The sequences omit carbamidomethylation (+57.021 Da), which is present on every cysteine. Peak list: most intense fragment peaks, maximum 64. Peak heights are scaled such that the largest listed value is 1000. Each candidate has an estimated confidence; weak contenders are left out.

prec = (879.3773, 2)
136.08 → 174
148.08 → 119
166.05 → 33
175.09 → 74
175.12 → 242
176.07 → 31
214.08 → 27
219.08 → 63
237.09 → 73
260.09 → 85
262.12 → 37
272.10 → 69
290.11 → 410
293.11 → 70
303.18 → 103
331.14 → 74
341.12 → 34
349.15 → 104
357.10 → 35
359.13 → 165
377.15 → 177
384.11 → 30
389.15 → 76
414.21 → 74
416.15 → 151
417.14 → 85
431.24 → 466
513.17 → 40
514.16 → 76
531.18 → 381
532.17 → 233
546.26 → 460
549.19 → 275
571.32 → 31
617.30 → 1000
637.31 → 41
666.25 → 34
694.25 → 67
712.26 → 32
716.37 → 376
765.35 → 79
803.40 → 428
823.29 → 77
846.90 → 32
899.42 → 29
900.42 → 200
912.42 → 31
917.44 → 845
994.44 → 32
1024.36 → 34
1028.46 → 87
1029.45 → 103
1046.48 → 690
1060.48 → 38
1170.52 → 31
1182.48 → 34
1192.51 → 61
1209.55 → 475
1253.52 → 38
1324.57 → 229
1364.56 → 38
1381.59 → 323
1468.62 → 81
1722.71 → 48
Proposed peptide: [+27.9949]-FNSGDYENSVADQQR - 0.80
Observed mass: 1756.740 Da
Fragment annotation:
  175.12 y1
  303.18 y2
  431.24 y3
  546.26 y4
  617.30 y5
  716.37 y6
  803.40 y7
  917.44 y8
  1046.48 y9
  1209.55 y10
  1324.57 y11
  1381.59 y12
  1468.62 y13
  176.07 b1
  290.11 b2
  377.15 b3
  549.19 b5
  712.26 b6
  414.21 y3-NH3
  900.42 y8-NH3
  1028.46 y9-H2O
  1029.45 y9-NH3
  1192.51 y10-NH3
  1364.56 y12-NH3
  272.10 b2-H2O
  359.13 b3-H2O
  416.15 b4-H2O
  417.14 b4-NH3
  531.18 b5-H2O
  532.17 b5-NH3
  694.25 b6-H2O
  823.29 b7-H2O
  1024.36 b9-H2O
  148.08 a1
  262.12 a2
  349.15 a3
  260.09 internal-SGD
  293.11 internal-YE
  136.08 immonium Y

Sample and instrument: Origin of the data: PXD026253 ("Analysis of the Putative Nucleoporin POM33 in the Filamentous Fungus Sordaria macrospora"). This sample is of Sordaria macrospora origin. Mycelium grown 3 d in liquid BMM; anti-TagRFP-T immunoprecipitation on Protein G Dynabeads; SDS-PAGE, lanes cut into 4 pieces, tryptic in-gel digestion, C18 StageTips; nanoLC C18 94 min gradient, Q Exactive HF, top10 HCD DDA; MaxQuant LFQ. Sample conditions: material: mycelium; medium: biomalt maize medium (BMM), liquid; time: 3 days growth; extract: anti-TagRFP-T pulldown, in-gel tryptic digest. The digesting enzyme was trypsin. The measurements were made on Q Exactive HF. Fragments with a clear isotope pattern were recalculated as singly charged ions.